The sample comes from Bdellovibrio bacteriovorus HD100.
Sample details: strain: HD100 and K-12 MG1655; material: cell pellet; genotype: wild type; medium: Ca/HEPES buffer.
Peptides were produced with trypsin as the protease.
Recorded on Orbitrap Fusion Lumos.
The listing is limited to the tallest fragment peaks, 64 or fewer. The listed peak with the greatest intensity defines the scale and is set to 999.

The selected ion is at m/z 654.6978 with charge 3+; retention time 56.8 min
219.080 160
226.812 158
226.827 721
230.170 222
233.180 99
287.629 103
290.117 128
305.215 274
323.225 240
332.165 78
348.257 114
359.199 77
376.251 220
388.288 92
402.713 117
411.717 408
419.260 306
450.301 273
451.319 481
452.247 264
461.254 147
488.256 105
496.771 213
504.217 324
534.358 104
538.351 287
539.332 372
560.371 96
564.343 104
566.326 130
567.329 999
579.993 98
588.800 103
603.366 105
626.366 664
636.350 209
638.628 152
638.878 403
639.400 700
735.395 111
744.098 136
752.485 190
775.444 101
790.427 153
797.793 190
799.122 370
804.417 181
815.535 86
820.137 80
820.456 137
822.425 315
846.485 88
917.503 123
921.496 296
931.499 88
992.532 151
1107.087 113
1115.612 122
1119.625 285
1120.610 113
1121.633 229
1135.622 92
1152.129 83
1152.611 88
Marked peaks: 451.319 is y1 +K[TMTpro], 538.351 is y2 +S, 639.400 is y3 +T, 752.485 is y4 +I, 735.395 is b4, 822.425 is b5 +S, 921.496 is b6 +V, 992.532 is b7 +A, 804.417 is b5-H2O, 305.215 is tag ion
Sequence: [TMTpro]-SQTNSVAM[Oxidation]AITSK[TMTpro] (high)
Calculated monoisotopic mass: 1961.0749 Da | Cleavages seen: 8 of 12 | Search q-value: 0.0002 | Protein: ATP synthase subunit b (atpF, Q6MGM2) | Protein positions: 128-140 | Taxon: Bdellovibrio bacteriovorus | Neutral mass: 1961.072 Da | Order taken from the database: S1-N4, M8-A9